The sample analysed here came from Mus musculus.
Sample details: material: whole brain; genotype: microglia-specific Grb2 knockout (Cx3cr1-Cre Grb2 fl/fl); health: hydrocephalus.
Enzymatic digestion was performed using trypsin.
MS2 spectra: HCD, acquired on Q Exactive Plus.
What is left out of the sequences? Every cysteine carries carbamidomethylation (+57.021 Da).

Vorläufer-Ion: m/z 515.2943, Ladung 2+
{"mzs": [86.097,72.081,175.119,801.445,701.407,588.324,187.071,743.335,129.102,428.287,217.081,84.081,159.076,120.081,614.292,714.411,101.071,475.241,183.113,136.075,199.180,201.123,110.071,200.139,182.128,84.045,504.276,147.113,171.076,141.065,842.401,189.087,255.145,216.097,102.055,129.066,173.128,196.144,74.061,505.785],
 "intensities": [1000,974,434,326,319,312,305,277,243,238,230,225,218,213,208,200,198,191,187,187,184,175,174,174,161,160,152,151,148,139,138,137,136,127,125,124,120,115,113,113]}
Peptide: GASLLLYHR 99%
Theoretical neutral mass: 1028.5767 Da
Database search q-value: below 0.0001
Assigned peaks: 86.097: immonium L/I, 175.119: y1, 701.407: y5, 588.324: y4, 101.071: a2, 475.241: y3, 136.075: immonium Y, 110.071: immonium H, 216.097: b3, 129.066: b2